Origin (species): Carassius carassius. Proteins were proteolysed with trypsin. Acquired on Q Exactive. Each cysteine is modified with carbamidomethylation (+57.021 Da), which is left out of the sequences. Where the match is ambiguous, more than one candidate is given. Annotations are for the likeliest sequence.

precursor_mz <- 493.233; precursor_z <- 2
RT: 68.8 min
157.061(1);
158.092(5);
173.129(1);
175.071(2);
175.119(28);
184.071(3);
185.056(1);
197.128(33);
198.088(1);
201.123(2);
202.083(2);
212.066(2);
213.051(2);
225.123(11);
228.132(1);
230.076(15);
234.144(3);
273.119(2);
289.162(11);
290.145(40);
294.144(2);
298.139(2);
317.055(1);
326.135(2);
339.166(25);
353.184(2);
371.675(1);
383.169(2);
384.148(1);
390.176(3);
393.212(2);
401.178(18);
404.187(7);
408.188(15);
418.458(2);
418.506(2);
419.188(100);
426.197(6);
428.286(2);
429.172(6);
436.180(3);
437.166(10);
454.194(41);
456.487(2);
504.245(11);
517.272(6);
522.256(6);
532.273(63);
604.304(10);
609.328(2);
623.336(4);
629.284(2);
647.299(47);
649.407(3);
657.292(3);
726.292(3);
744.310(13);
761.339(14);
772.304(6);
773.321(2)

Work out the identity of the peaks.
175.119 = y1, 290.145 = y2, 419.188 = y3, 532.273 = y4, 647.299 = y5, 761.339 = y6, 225.123 = b2, 339.166 = b3, 454.194 = b4, 158.092 = y1-NH3, 273.119 = y2-NH3, 401.178 = y3-H2O, 629.284 = y5-H2O, 744.310 = y6-NH3, 436.180 = b4-H2O, 437.166 = b4-NH3, 197.128 = a2, 426.197 = a4, 202.083 = int. ND-CO, 228.132 = int. LN, 230.076 = int. ND

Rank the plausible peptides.
1. [-17.0265]-QLNDIEDR | 0.99

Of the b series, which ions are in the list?
b2, b3 and b4.